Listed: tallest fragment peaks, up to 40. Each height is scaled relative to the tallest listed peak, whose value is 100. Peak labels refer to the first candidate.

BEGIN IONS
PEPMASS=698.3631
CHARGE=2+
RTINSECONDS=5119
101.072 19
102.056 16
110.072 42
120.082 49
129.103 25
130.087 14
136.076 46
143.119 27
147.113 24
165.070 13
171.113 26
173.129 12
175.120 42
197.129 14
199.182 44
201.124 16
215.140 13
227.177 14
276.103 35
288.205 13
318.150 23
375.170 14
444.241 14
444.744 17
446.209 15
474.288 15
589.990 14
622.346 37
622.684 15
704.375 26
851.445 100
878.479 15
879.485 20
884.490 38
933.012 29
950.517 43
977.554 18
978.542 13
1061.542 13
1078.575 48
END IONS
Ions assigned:
y(1) +R 175.12
y(2) +L 288.21
y(3) +W 474.29
y(5) +TE 704.38
y(6) +F 851.45
y(7) +V 950.52
y(8) +Q 1078.58
b(2) +AV 171.11
b(3) +M(ox) 318.15
b(4) +Q 446.21
y(8)-NH3 1061.54
a(2) 143.12
internal M(ox)Q 276.10
internal VM(ox)Q 375.17
imm. Q 101.07
imm. E 102.06
imm. F 120.08
Best candidate: AVM(ox)QVFTEWLR
Posterior probability: 0.99
Mods: oxidation on M3
Monoisotopic mass: 1394.7017 Da
Mass error: +7.2 ppm
Matched intensity: 51%
Backbone bonds with an ion: 8 of 10
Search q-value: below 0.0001
Protein: Integrator complex assembly factor BRAT1 (BRAT1, Q6PJG6)
Residues whose order the peaks leave open: A1-V2, T7-E8

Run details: Source species: Homo sapiens. Recorded for this sample: strain: U-2 OS; material: cells. Protein digestion was performed with trypsin. Instrument: Q Exactive HF (fragmentation by HCD).